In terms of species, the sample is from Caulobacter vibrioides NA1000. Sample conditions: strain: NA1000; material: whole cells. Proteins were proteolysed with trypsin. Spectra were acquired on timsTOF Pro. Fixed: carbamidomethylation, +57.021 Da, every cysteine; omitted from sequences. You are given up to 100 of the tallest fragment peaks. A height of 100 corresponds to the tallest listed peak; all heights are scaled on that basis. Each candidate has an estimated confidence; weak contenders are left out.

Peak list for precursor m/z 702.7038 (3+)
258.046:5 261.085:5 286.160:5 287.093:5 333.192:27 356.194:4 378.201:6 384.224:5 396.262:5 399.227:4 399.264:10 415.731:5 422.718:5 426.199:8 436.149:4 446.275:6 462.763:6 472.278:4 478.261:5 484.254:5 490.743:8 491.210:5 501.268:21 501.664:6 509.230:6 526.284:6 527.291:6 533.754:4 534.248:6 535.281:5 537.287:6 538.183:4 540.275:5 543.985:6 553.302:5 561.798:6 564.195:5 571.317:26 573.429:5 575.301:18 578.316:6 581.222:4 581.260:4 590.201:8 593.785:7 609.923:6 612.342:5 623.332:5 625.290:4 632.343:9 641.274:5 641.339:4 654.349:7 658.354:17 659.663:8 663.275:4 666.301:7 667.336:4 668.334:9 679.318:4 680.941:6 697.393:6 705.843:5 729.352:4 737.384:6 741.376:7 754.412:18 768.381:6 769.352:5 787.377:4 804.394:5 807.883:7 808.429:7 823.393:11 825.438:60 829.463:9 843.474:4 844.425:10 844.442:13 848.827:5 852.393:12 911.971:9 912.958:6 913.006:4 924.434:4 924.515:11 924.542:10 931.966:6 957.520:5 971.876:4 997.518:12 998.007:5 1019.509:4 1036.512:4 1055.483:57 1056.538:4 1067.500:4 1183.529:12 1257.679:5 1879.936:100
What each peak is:
y17 1879.94
y5 571.32
b11++ 575.30
y6 658.35
y7 844.43
y16++ 911.97
y17-NH3++ 931.97
b14++ 768.38
y7++ 422.72
int(LWSP) 484.25
y5++ 286.16
y5-H2O 553.30
b12-NH3++ 623.33
y8 957.52
b4 399.23
Suggested sequence: LLGDNLTDHVALWSPLGER
Conf.: 0.90
Close rivals: none
Modified residues: none
Molecular formula: C94H148N26O29
Intensity explained: 25%
Bonds covered: 7 of 18
Precursor neutral mass: 2105.090 Da
Further peaks fit a co-eluting peptide: KSDGLPVGAVQGFCNMLWK [z=3] - y2 333.19, y3 446.28, b5 501.27, b7 697.39, b8 754.41, b10 924.52, y8 1055.48